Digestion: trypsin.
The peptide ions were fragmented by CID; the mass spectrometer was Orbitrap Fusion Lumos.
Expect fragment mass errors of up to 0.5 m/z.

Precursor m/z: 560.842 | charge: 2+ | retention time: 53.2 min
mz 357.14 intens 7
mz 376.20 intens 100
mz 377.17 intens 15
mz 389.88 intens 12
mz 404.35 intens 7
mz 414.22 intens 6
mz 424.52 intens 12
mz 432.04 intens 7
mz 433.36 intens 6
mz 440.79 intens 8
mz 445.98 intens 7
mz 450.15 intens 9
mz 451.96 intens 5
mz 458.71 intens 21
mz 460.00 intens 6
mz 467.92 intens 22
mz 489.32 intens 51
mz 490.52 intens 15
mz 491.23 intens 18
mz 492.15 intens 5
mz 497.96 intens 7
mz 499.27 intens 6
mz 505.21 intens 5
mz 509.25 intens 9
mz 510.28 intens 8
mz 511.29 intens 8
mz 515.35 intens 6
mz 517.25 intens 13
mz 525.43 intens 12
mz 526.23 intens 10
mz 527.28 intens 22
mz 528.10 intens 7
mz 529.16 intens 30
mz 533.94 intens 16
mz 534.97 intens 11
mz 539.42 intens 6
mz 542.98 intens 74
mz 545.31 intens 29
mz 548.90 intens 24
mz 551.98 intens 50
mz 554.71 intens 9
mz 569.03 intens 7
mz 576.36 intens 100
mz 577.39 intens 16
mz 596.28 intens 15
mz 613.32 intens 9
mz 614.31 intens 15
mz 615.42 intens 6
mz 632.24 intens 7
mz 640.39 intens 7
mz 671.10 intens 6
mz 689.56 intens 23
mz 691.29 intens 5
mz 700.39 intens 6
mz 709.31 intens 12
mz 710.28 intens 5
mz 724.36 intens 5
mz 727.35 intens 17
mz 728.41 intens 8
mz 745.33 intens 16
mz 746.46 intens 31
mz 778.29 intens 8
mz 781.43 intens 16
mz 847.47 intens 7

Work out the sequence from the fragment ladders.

Precursor m/z 560.842, charge 2+, neutral mass 1119.669 Da.

Start at 19.018 (water plus a proton) and follow the y series from the C-terminus:
y1 376.20: +357.18 = K(+229.16)
y2 489.32: +113.12 = L/I
y3 576.36: +87.04 = S
y4 689.56: +113.20 = L/I
y5 746.46: +56.90 = G
y6 847.47: +101.01 = T
The gap from the last y ion to the whole peptide (MH+) is 273.21, which corresponds to a gap, perhaps C(+57.02) + L/I, or S + W

b series read N-terminus first; origin at a proton (1.007):
b ion 545.31: +544.30 = a gap (residues unknown)
b ion 632.24: +86.93 = S
b ion 745.33: +113.09 = L/I
Remaining mass between the last b ion and MH+ - H2O: 357.34 = K(+229.16)

Combined: [273.21 Da]TGLSLK(+229.16). These steps give only the mass of each gap. L is written for L/I.

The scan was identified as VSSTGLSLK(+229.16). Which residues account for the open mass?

The gap of 273.21 is VSS, calculated 273.132.
Calculated mass 1119.670 Da; observed 1119.669 Da.

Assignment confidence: very strong
What each peak is:
* 357.14 = b4-H2O
* 376.20 = y1
* 377.17 = y1 isotope
* 414.22 = b5-H2O
* 467.92 = y7++
* 489.32 = y2
* 527.28 = b6-H2O
* 528.10 = b6-H2O isotope
* 545.31 = b6
* 551.98 = precursor-H2O++
* 576.36 = y3
* 577.39 = y3 isotope
* 614.31 = b7-H2O
* 615.42 = b7-H2O isotope
* 632.24 = b7
* 689.56 = y4
* 727.35 = b8-H2O
* 745.33 = b8
* 746.46 = y5
* 847.47 = y6